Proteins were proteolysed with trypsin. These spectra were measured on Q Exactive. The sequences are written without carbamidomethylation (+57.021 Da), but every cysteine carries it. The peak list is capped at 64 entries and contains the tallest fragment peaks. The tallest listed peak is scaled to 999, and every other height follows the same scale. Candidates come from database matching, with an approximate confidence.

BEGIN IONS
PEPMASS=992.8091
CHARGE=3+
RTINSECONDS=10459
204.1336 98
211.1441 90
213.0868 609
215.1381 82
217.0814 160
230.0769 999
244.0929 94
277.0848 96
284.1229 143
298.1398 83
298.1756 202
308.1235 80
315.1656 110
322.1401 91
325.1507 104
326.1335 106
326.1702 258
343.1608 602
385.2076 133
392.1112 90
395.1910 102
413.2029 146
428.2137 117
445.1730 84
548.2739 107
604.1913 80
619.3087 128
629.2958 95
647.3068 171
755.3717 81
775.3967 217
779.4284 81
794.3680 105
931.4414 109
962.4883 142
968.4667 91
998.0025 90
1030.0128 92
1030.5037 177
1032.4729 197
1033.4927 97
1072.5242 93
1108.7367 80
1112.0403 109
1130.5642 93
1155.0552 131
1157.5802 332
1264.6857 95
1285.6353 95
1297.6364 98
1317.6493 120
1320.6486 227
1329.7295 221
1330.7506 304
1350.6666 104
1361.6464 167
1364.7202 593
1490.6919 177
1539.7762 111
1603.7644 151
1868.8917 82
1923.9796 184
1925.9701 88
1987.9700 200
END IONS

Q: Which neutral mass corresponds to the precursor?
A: (m/z − 1.00728) × 3 = 2975.405 Da.

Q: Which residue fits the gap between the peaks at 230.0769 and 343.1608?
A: The interval measures 113.0839 and matches leucine or isoleucine (L/I), residue mass 113.0841.

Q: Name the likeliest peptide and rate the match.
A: NDIPDISYAPSSILESLETHM(ox)NSLEGK, probability 0.99

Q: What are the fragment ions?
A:
- y(2) +GK, 204.1336
- y(7), 794.3680
- y(8) +H, 931.4414
- y(9) +T, 1032.4729
- y(12) +SLE, 1361.6464
- y(13) +E, 1490.6919
- y(14) +L, 1603.7644
- y(18), 1987.9700
- y(19)^2 +A, 1030.0128
- y(21)^2 +SY, 1155.0552
- y(24)^2 +PDI, 1317.6493
- b(2) +ND, 230.0769
- b(3) +I, 343.1608
- b(7), 755.3717
- y(11)-NH3^2, 629.2958
- y(12)-CH4SO, 1297.6364
- y(14)-CH4SO, 1539.7762
- y(18)-CH4SO, 1923.9796
- y(19)-CH4SO^2, 998.0025
- y(24)-CH4SO^2, 1285.6353
- b(3)-H2O, 325.1507
- b(3)-NH3, 326.1335
- a(3), 315.1656
- int SYA, 322.1401
- int DIP, 326.1702
- int PSSI, 385.2076
- int PDIS, 413.2029
- int PDISYA, 647.3068

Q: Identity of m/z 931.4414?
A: The ion y(8) accounts for m/z 931.4414: the last 8 residues (HMNSLEGK), charge 1+.

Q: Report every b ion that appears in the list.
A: b2, b3 and b7.

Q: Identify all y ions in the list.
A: y2, y7, y8, y9, y12, y13, y14, y18, y19, y21 and y24.

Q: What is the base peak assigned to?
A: The peak at m/z 230.0769 belongs to b(2), i.e. the first 2 residues (ND), charge 1+.